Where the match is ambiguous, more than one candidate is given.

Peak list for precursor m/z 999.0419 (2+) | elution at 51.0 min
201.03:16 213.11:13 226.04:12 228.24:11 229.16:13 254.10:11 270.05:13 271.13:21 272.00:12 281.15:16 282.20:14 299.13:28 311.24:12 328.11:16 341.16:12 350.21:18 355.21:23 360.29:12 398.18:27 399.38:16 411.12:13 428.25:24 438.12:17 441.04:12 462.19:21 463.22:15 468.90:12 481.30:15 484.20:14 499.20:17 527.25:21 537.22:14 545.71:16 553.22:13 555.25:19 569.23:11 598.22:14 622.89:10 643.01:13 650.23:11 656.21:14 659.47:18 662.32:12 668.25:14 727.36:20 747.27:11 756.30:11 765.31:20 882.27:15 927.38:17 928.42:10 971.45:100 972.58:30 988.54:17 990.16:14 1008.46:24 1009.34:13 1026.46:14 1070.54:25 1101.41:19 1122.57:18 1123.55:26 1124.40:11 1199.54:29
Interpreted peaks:
ion	m/z
y9	971.45
y10 +V	1070.54
y11 +E	1199.54
b3 +AKV	299.13
b4 +V	398.18
b5 +E	527.25
b6 +A	598.22
b7 +E	727.36
b9 +AE	927.38
b10 +V	1026.46
b11 +P	1123.55
y3-H2O	341.16
b3-H2O	281.15
b10-H2O	1008.46
a5	499.20
a3 or y2-NH3	271.13
precursor-H2O++	990.16
b9 isotope	928.42
y9 isotope	972.58
b10-H2O isotope	1009.34
b11 isotope	1124.40
Peptide candidates:
#1 AKVVEAEAEVPLAMAEALR (high)
Modified residues: none
Molecular formula: C87H149N23O28S
Calculated monoisotopic mass: 1996.0663 Da
Mass error: +1.5 ppm
Matched intensity: 44%
Bonds covered: 9 of 18
Source protein: Flotillin-like protein FloA (floA, P54466)
Position in protein: 274-292
Species: Bacillus subtilis
Observed mass: 1996.069 Da
Order not fixed by the main ion series: A1-V3, L12-R19

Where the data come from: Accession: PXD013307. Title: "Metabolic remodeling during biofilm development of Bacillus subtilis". This sample is of Bacillus subtilis subsp. subtilis NCIB 3610 = ATCC 6051 = DSM 10 origin. The sample: strain: NCIB 3610; material: pellicle biofilm cells; time: 32 h. The digestion used trypsin. The peptide ions were fragmented by HCD. Fragment masses are of low resolution, good to about 0.5 m/z.